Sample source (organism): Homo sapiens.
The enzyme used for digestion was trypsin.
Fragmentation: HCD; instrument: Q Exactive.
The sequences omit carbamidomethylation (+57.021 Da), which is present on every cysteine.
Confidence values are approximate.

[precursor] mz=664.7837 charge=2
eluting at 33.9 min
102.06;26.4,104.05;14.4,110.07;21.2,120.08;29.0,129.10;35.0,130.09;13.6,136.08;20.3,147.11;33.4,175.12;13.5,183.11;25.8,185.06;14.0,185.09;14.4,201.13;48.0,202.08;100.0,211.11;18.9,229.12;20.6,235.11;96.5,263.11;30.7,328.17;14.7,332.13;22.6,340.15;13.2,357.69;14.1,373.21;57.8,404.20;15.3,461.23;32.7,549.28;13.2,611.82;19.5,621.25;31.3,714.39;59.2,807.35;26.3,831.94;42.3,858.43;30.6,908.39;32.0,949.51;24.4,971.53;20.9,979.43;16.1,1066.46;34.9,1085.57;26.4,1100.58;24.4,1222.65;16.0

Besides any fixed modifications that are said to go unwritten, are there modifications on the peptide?
Negative.

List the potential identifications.
DFSATWCGPCK - 99%

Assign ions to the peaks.
120.08 -> imm(F), 129.10 -> y1-H2O, 130.09 -> y1-NH3, 147.11 -> y1, 235.11 -> a2, 263.11 -> b2, 332.13 -> b3-H2O, 404.20 -> y3, 461.23 -> y4, 621.25 -> y5, 807.35 -> y6, 908.39 -> y7, 979.43 -> y8, 1066.46 -> y9

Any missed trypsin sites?
Count: 0.

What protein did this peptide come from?
Thioredoxin (TXN, P10599), residues 26 to 36.

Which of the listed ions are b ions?
b2.

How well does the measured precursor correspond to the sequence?
The theoretical m/z is 664.7735, which gives an error of +15.3 ppm.